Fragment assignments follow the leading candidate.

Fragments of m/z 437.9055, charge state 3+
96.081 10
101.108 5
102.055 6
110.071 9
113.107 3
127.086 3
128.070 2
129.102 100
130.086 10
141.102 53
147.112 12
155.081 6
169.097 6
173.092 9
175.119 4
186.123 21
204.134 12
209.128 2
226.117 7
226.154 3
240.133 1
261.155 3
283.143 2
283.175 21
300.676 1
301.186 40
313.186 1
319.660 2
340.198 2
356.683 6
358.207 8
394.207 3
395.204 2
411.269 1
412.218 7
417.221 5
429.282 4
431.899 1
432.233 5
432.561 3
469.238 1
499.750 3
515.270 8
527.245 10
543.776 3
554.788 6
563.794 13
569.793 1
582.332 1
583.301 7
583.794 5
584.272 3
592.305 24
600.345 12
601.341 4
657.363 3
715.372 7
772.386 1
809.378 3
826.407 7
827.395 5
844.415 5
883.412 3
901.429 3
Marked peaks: K immonium = 101.11, E immonium = 102.06, y1-18 = 129.10, y1-17 = 130.09, y1 = 147.11, y2-18 = 186.12, y2 = 204.13, b2 = 283.18, y6^2 = 300.68, y3 = 301.19, b3 = 340.20, b6^2 = 356.68, y4-18 = 411.27, int PGKE = 412.22, y4 = 429.28, prec-18^3 = 431.90, prec-17^3 = 432.23, y10^2 = 515.27, int PGKED = 527.25, b10^2 = 554.79, y11^2 = 563.79, b11^2 = 583.30, y6 = 600.35, y7 = 715.37, y8-18 = 826.41, y8-17 = 827.40, y8 = 844.42
Peptide call: K[Carbamidomethyl]PGKEDGNKPGK
Confidence: 30%
Other contenders: [Carbamidomethyl]-KPGKEDGNKPGK 20%; KPGK[Carbamidomethyl]EDGNKPGK 20%; anything else 30%

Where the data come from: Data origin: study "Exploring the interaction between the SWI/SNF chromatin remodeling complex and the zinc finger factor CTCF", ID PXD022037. The sample was sourced from Homo sapiens. Experimental condition: strain: WiT49; material: cell lysate immunoprecipitate; genotype: CTCF overexpression; treatment: anti-CTCF immunoprecipitation; lysate pretreatment: Benzonase. Proteolysis: trypsin. Recorded with HCD fragmentation (instrument: Q Exactive HF).